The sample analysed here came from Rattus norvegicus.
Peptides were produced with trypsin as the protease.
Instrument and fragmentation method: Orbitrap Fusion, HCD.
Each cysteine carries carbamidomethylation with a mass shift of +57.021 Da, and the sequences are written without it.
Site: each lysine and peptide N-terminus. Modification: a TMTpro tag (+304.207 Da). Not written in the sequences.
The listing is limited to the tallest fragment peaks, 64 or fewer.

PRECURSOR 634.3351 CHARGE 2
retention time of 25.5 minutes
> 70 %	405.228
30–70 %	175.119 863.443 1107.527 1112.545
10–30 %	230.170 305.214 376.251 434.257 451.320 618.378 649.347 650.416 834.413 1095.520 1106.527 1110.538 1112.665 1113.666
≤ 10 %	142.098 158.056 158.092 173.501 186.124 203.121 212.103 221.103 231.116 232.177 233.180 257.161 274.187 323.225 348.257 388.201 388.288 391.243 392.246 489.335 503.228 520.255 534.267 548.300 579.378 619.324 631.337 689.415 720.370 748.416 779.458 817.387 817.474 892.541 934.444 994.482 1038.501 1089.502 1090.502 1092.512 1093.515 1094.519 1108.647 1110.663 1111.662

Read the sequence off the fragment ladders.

The neutral mass calculated from the precursor m/z 634.3351 and charge 2+ is 1266.656 Da.

y series from the C-terminal end, starting value H2O + H+ (19.018):
y1 175.119: +156.101 = R
y2 274.187: +99.068 = V
y3 405.228: +131.041 = M
y4 520.255: +115.027 = D
y5 619.324: +99.069 = V
y6 720.370: +101.046 = T
y7 834.413: +114.043 = N
Spacing between the final y ion and MH+: 433.25 = E with the terminal +304.21

b series read N-terminus first; origin at a proton (1.007):
b1 434.257: +433.250 = E with the terminal +304.21
b2 548.300: +114.043 = N
b3 649.347: +101.047 = T
b4 748.416: +99.069 = V
b5 863.443: +115.027 = D
b6 994.482: +131.039 = M
Final b -> MH+ less water: 255.17 = a gap (could be R + V, in either order)

The sequence assigned to this spectrum is ENTVDMVR, and its computed mass is 1266.656 Da.

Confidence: near certain
Matched peaks: 158.09 y1-NH3, 175.12 y1, 203.12 int. MV-CO, 231.12 int. MV, 257.16 y2-NH3, 274.19 y2, 305.21 whole tag, 388.20 y3-NH3, 405.23 y3, 434.26 b1, 503.23 y4-NH3, 520.26 y4, 548.30 b2, 619.32 y5, 631.34 b3-H2O, 649.35 b3, 720.37 y6, 748.42 b4, 817.39 y7-NH3, 834.41 y7, 863.44 b5, 994.48 b6